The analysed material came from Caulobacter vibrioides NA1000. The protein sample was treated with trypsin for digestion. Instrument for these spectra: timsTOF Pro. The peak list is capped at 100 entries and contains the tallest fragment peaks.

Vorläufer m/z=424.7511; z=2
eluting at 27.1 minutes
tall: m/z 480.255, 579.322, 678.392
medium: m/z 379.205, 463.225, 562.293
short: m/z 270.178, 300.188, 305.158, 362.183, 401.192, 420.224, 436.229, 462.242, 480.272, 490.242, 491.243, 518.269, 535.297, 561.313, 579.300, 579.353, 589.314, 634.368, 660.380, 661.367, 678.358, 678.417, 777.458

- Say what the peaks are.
  379.205 y3 +GFR, 480.255 y4 +T, 579.322 y5 +V, 678.392 y6 +V, 777.458 y7 +V, 270.178 b3 +AVV, 305.158 y2-NH3, 362.183 y3-NH3, 462.242 y4-H2O, 463.225 y4-NH3, 561.313 y5-H2O, 562.293 y5-NH3, 660.380 y6-H2O, 661.367 y6-NH3, 300.188 internal VVT

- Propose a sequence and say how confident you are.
  AVVVTGFR (99%)